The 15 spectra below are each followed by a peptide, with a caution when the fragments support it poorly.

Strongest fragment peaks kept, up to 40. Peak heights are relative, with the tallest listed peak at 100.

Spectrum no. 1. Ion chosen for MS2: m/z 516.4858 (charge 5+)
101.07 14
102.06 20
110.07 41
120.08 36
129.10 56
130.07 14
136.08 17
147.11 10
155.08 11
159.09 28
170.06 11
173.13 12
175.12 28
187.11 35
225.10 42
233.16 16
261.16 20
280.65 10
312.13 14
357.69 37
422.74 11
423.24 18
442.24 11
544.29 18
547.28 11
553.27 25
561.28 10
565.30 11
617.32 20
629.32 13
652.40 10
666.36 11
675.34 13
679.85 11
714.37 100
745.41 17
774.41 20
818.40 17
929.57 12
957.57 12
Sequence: SHSLQLELVHRPSGPIIPGHTFR (prob. 90%)
Calculated monoisotopic mass: 2577.3928 Da | Residues whose order the peaks leave open: S1-H2, L4-Q5, E7-I17, T21-F22
Peaks accounted for: 714.37: y6, 225.10: b2, 110.07: imm H, 357.69: y6^2, 120.08: imm F, 175.12: y1, 553.27: b5, 617.32: y5, 102.06: imm E, 423.24: y3, 312.13: b3, 101.07: imm Q, 666.36: b6, 155.08: internal GP, 280.65: y4^2

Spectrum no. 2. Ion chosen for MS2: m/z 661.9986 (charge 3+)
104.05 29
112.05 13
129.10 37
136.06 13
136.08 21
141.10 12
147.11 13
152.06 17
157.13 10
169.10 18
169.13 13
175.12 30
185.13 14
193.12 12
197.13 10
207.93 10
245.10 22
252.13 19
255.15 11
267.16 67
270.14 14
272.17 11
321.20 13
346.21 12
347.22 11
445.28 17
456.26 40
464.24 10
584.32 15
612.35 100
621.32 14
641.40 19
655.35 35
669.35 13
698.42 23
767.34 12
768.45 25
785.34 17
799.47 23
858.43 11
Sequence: KTSTS(ph)SLPATMTGPVVQAK (prob. 25%) / KTS(ph)TSSLPATMTGPVVQAK (prob. 25%) / KTSTSS(ph)LPATMTGPVVQAK (prob. 15%) / KTST(ph)SSLPATMTGPVVQAK (prob. 15%)
Same sequence; the site is what is uncertain.
Peaks accounted for under the best match: 129.10: y1-H2O, 104.05: imm M, 698.42: y7, 799.47: y8, 641.40: y6, 252.13: internal PAT-H2O, 445.28: y4, 785.34: b7, 270.14: internal PAT, 147.11: y1, 321.20: y6^2, 346.21: y3, 767.34: b7-H2O

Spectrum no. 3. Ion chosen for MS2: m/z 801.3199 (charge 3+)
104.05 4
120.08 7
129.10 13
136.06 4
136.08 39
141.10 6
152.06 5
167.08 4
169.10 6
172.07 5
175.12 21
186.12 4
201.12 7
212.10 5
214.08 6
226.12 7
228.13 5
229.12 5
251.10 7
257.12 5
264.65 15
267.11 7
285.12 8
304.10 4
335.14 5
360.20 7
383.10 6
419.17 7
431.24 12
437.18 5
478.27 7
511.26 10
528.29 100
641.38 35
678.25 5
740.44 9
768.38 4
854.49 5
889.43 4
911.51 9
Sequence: S(ph)SGAST(ph)PNYGMDYGNVLPAGQR (prob. 25%) / SS(ph)GAST(ph)PNYGMDYGNVLPAGQR (prob. 20%) / S(ph)SGAS(ph)TPNYGMDYGNVLPAGQR (prob. 10%) / SS(ph)GAS(ph)TPNYGMDYGNVLPAGQR (prob. 10%)
Same sequence; the site is what is uncertain.
Peaks accounted for under the best match: 528.29: y5, 136.08: imm Y, 641.38: y6, 175.12: y1, 264.65: y5^2, 431.24: y4, 511.26: y5-NH3, 740.44: y7, 911.51: y9, 285.12: b4-H3PO4, 226.12: internal PAG, 360.20: y3, 169.10: internal PA, 141.10: internal PA-CO, 383.10: b4, 214.08: b3-H3PO4, 212.10: internal PN, 854.49: y8, 172.07: internal GN, 257.12: internal AGQ, 678.25: internal PNYGMD, 335.14: internal NYG, 104.05: imm M, 304.10: internal GMD

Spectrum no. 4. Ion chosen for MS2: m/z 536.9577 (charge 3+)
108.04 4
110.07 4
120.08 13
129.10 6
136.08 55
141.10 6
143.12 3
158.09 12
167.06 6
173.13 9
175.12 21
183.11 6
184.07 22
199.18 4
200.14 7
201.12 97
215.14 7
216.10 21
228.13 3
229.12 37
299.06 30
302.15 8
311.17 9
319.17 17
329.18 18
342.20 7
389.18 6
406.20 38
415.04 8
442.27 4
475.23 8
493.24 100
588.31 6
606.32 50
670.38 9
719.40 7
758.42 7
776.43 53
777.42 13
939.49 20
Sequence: DLLTNLYGLLSSGSR (prob. 99%)
Calculated monoisotopic mass: 1607.8519 Da | Residues whose order the peaks leave open: D1-L2, T4-L6, G13-S14
Peaks accounted for: 493.24: y5, 201.12: a2, 136.08: imm Y, 776.43: y8, 606.32: y6, 406.20: y4, 229.12: b2, 175.12: y1, 216.10: internal TN, 939.49: y9, 329.18: internal LTN, 319.17: y3, 158.09: y1-NH3, 311.17: internal LTN-H2O, 670.38: b6, 302.15: y3-NH3, 475.23: y5-H2O, 342.20: b3, 200.14: internal NL-CO, 719.40: y7, 758.42: y8-H2O, 215.14: internal LT, 588.31: y6-H2O, 389.18: y4-NH3, 442.27: internal LLTN, 228.13: internal NL

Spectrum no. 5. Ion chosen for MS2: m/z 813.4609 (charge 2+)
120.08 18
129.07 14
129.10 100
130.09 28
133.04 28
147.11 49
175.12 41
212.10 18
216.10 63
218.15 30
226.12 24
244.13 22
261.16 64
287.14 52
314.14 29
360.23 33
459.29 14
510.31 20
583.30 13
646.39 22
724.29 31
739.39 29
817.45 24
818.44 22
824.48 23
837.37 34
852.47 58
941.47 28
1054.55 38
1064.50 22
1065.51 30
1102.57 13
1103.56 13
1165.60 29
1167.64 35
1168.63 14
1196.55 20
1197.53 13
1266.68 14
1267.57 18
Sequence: KGGPGITQSDLLVVNK (prob. 90%)
Calculated monoisotopic mass: 1624.9148 Da | Residues whose order the peaks leave open: K1-I6, T7-D10
Peaks accounted for: 129.10: y1-H2O, 261.16: y2, 147.11: y1, 1054.55: b11, 1167.64: b12, 360.23: y3, 941.47: b10, 130.09: y1-NH3, 226.12: b3-NH3, 244.13: y2-NH3, 510.31: b6, 212.10: internal GGP, 1266.68: b13, 459.29: y4

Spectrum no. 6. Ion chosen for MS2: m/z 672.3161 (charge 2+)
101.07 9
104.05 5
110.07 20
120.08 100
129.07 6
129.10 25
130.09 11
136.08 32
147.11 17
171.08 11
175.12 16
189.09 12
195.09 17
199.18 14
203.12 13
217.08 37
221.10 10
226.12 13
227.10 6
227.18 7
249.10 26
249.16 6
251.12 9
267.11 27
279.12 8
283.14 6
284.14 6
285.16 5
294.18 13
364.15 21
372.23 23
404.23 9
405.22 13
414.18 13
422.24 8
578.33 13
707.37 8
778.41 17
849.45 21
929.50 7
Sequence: TDFMAAEGVQFK (prob. 99%)
Calculated monoisotopic mass: 1342.6227 Da | Residues whose order the peaks leave open: T1-D2, G8-V9
Peaks accounted for: 120.08: imm F, 217.08: b2, 129.10: y1-H2O, 849.45: y8, 364.15: b3, 778.41: y7, 147.11: y1, 578.33: y5, 405.22: y3-NH3, 294.18: y2, 189.09: a2, 130.09: y1-NH3, 404.23: y3-H2O, 251.12: internal FM-CO, 101.07: imm Q, 279.12: internal FM, 422.24: y3, 707.37: y6, 104.05: imm M, 285.16: internal GVQ

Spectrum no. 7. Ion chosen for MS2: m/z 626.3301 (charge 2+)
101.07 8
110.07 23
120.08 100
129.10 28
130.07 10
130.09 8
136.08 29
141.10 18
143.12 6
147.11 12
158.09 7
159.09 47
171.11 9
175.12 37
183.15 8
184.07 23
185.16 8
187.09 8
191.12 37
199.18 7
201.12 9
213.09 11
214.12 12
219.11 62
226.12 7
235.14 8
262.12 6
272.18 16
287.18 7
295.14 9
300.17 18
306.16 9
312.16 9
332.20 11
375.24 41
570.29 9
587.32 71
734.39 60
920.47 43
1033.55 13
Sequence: FALWFPDVTR (prob. 99%)
Calculated monoisotopic mass: 1250.6448 Da | Residues whose order the peaks leave open: F1-A2, P6-D7, V8-T9
Peaks accounted for: 120.08: imm F, 587.32: y5, 219.11: b2, 734.39: y6, 159.09: imm W, 920.47: y7, 375.24: y3, 175.12: y1, 191.12: a2, 300.17: internal LW, 272.18: internal LW-CO, 1033.55: y8, 213.09: internal PD, 332.20: b3, 312.16: internal PDV, 570.29: y5-NH3, 201.12: internal VT, 158.09: y1-NH3

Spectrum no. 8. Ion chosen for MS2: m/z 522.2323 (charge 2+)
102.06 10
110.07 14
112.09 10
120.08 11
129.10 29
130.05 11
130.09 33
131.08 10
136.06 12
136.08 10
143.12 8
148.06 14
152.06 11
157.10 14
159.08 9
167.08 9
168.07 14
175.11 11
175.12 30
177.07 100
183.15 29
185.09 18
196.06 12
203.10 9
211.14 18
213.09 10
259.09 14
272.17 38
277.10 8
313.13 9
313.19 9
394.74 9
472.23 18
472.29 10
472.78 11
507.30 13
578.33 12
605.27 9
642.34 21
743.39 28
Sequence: TTTGIMS(ph)PR (prob. 99%)
Calculated monoisotopic mass: 1042.4518 Da | Residues whose order the peaks leave open: T3-S7
Peaks accounted for: 272.17: y2, 175.12: y1, 743.39: y7-H3PO4, 642.34: y6-H3PO4, 472.23: y4-H3PO4, 185.09: b2-H2O, 175.11: a2, 112.09: imm R-NH3, 203.10: b2

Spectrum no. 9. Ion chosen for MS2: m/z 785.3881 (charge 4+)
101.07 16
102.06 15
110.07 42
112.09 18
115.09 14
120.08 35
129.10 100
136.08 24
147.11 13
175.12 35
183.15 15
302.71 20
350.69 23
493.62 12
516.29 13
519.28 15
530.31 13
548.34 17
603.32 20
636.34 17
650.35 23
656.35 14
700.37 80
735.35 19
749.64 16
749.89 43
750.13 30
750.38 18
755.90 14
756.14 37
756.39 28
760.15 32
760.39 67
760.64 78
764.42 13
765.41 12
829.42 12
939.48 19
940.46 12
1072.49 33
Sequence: YPLRPHHS(ph)LSGGRPASLSTSQEPSAAAQR (prob. 25%) / YPLRPHHSLS(ph)GGRPASLSTSQEPSAAAQR (prob. 20%) / YPLRPHHSLSGGRPAS(ph)LSTSQEPSAAAQR (prob. 15%) / YPLRPHHSLSGGRPASLS(ph)TSQEPSAAAQR (prob. 15%)
Same sequence; the site is what is uncertain.
Peaks accounted for under the best match: 700.37: y7, 110.07: imm H, 175.12: y1, 136.08: imm Y, 350.69: y7^2, 603.32: y6, 112.09: imm R-NH3, 101.07: imm Q, 102.06: imm E, 516.29: y5, 530.31: b4, 764.42: b6, 940.46: y9-NH3, 829.42: y8

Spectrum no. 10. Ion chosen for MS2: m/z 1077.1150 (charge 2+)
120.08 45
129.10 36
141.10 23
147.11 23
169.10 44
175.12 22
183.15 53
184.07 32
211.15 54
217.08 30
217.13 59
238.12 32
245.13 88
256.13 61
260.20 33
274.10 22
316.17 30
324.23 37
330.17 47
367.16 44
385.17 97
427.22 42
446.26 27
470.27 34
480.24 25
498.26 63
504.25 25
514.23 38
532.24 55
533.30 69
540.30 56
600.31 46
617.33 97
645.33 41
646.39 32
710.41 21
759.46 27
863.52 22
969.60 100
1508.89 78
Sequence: FPASELPLSELPLLISGELK (prob. 99%)
Calculated monoisotopic mass: 2152.2031 Da | Residues whose order the peaks leave open: F1-P2, S4-E5, P7-L11, P12-L13, G17-E18
Peaks accounted for: 969.60: y9, 385.17: internal PASE, 617.33: a6, 245.13: b2, 1508.89: y14, 533.30: y5, 498.26: internal PASEL, 256.13: internal PAS, 217.13: a2, 540.30: internal PLSEL, 532.24: b5, 211.15: internal LP, 183.15: internal LP-CO, 330.17: internal SEL, 120.08: imm F, 169.10: internal PA, 427.22: internal SELP, 645.33: b6, 514.23: b5-H2O, 324.23: internal LPL, 129.10: y1-H2O, 260.20: y2, 646.39: y6, 238.12: internal PAS-H2O, 316.17: b3, 217.08: internal SE, 759.46: y7, 446.26: y4, 504.25: a5, 147.11: y1, 141.10: internal PA-CO, 274.10: internal SGE

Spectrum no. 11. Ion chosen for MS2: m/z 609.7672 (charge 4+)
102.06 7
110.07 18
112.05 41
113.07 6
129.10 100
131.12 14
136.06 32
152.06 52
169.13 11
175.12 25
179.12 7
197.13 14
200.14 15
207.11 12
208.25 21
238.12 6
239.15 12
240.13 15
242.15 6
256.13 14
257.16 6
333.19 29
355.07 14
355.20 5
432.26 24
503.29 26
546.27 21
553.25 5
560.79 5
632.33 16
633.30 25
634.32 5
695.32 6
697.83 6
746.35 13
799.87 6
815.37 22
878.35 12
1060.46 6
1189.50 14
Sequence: KQPSAVS(ph)S(ph)PESSPHGGERPGER (prob. 45%) / KQPS(ph)AVSS(ph)PESSPHGGERPGER (prob. 35%) / KQPS(ph)AVS(ph)SPESSPHGGERPGER (prob. 10%)
Same sequence; the site is what is uncertain.
Peaks accounted for under the best match: 633.30: y12^2, 175.12: y1, 546.27: y10^2, 110.07: imm H, 240.13: b2-NH3, 256.13: internal PSA, 746.35: y14^2, 239.15: b2-H2O, 102.06: imm E, 238.12: internal PSA-H2O, 697.83: y13^2, 257.16: b2, 355.20: internal PSAV

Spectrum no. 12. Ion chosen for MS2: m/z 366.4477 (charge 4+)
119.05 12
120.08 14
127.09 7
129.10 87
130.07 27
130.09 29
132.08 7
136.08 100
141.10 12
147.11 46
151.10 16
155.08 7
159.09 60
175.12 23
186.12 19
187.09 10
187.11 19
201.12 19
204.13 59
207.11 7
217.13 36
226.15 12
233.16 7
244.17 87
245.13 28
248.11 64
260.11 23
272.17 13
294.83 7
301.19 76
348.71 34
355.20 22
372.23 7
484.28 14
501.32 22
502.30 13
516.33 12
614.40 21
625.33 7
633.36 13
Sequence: EKKGEAVWYAPGK (prob. 90%)
Calculated monoisotopic mass: 1461.7616 Da | Residues whose order the peaks leave open: E1-Y9
Peaks accounted for: 136.08: imm Y, 129.10: y1-H2O, 301.19: y3, 159.09: imm W, 204.13: y2, 147.11: y1, 130.09: y1-NH3, 355.20: y4-NH3, 186.12: y2-H2O, 187.11: y2-NH3, 151.10: y3^2, 155.08: internal PG, 127.09: internal PG-CO, 625.33: b6-H2O, 372.23: y4

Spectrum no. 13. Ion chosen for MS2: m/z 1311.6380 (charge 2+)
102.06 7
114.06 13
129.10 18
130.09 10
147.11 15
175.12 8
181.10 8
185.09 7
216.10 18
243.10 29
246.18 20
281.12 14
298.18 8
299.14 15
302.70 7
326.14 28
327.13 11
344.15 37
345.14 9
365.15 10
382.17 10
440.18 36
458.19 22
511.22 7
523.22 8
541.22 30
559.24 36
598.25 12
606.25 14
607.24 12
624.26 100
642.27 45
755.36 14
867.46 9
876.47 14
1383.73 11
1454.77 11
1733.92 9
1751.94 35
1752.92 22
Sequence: (ac)-AETNTTIPTVAGPISEVRSS(ph)QDVK (prob. 40%) / (ac)-AETNTTIPTVAGPISEVRS(ph)SQDVK (prob. 35%) / (ac)-AETNTTIPTVAGPIS(ph)EVRSSQDVK (prob. 15%)
Same sequence; the site is what is uncertain.
Peaks accounted for under the best match: 642.27: b6-H2O, 344.15: b3, 440.18: b4-H2O, 559.24: b5, 1751.94: y17-H3PO4, 541.22: b5-H2O, 243.10: b2, 326.14: b3-H2O, 458.19: b4, 246.18: y2, 129.10: y1-H2O, 216.10: internal TN, 147.11: y1, 755.36: b7-H2O, 876.47: y17-H3PO4^2, 114.06: b1, 1454.77: y14-H3PO4, 1383.73: y13-H3PO4, 327.13: internal ETN-H2O, 130.09: y1-NH3, 345.14: internal ETN, 298.18: internal PTV, 102.06: imm E

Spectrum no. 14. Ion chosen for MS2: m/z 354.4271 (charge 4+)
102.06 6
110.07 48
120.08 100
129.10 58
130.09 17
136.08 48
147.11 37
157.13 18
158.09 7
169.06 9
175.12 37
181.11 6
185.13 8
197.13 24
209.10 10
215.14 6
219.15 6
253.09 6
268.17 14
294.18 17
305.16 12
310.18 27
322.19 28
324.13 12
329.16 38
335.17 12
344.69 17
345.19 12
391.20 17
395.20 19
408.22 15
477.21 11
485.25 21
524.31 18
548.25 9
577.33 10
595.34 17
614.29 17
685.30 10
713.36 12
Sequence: QIDHAHVEYFR (prob. 99%)
Calculated monoisotopic mass: 1413.6789 Da | Residues whose order the peaks leave open: Q1-H6
Peaks accounted for: 120.08: imm F, 136.08: imm Y, 110.07: imm H, 175.12: y1, 322.19: y2, 485.25: y3, 614.29: y4, 324.13: internal DHA, 713.36: y5, 305.16: y2-NH3, 477.21: b4-NH3, 685.30: b6-NH3, 209.10: internal HA, 548.25: b5-NH3, 158.09: y1-NH3, 102.06: imm E, 253.09: internal DH, 181.11: internal HA-CO

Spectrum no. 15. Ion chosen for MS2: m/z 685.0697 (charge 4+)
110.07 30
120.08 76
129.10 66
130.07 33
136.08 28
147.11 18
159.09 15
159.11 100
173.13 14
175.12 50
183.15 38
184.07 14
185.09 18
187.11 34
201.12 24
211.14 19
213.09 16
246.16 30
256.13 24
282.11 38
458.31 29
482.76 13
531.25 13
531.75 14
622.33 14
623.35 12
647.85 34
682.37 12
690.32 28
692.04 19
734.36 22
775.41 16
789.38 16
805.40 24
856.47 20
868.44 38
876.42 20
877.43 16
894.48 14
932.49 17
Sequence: SVS(ph)PDPIKGEWS(ph)PFRPHSDGLLR (prob. 85%)
Calculated monoisotopic mass: 2736.2462 Da | Residues whose order the peaks leave open: S1-V2, S3-S12, P13-R15, P16-D19, G20-L22
Peaks accounted for: 159.11: a2, 120.08: imm F, 175.12: y1, 868.44: y15-H3PO4^2, 183.15: internal PI-CO, 647.85: y11^2, 187.11: b2, 110.07: imm H, 458.31: y4, 256.13: b3-H3PO4, 211.14: internal PI, 185.09: internal PD-CO, 932.49: y16-H3PO4^2, 775.41: y13-H3PO4^2, 213.09: internal PD, 159.09: imm W, 894.48: y8, 682.37: y12-H3PO4^2

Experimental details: The sample was taken from Neurospora crassa. Enzyme used for proteolysis: trypsin. The spectra were recorded on Q Exactive.